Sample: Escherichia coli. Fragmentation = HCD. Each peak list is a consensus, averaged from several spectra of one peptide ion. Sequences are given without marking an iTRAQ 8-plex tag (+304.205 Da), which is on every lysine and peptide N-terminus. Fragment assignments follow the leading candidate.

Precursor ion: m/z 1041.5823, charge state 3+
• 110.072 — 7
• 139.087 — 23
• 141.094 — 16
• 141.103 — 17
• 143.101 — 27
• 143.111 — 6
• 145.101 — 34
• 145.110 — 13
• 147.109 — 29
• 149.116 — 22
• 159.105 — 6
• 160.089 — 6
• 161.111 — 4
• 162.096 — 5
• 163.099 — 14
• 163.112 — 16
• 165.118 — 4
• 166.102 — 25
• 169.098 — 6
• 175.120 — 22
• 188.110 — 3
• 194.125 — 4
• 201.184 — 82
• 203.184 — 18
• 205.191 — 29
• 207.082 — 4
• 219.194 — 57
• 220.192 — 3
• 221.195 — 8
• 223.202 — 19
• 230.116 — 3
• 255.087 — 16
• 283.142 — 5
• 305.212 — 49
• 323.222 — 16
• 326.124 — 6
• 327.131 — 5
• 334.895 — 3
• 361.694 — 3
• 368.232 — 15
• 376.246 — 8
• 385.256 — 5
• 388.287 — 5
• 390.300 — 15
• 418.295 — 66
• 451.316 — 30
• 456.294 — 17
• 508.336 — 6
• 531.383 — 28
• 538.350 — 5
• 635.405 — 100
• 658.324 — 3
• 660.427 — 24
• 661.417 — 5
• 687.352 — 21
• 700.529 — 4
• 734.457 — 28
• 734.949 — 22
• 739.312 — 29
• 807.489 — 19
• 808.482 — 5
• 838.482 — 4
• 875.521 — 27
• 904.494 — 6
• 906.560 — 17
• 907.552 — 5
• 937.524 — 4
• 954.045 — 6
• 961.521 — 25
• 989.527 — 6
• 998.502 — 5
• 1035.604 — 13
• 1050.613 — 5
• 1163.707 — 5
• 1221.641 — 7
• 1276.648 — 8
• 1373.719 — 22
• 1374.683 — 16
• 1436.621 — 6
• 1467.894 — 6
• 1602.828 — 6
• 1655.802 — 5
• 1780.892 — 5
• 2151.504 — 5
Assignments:
* 451.316 = y1 +K
* 538.350 = y2 +S
* 635.405 = y3 +P
* 961.521 = y6 +PND
* 1276.648 = y9 +PSM
* 1373.719 = y10 +P
* 687.352 = y10^2+
* 1655.802 = y13 +PAN
* 418.295 = b1 +I
* 531.383 = b2 +I
* 660.427 = b3 +E
* 807.489 = b4 +F
* 906.560 = b5 +V
* 1035.604 = b6 +E
* 1467.894 = b7 +K
* 734.457 = b7^2+
* 875.521 = b10^2+ +PAN
* 390.300 = a1
* 283.142 = internal PAN
* 327.131 = internal PND
* 661.417 = internal VEK
* 808.482 = internal FVEK
* 305.212 = tag ion
* 734.949 = b7^2+ isotope
* 907.552 = b5 isotope
Putative peptide: IIEFVEKPANPPSMPNDPSK, probability 0.99
Mods: only the fixed ones | Elemental formula: C120[13C]21H228N33[15N]3O40S | Explained intensity: 42% | Bond coverage: 13 of 19 | From protein: Glucose-1-phosphate adenylyltransferase (glgC, P0A6V1) | Taxon: Escherichia coli | Residues the ladder does not order: P8-N10, P12-M14, P15-D17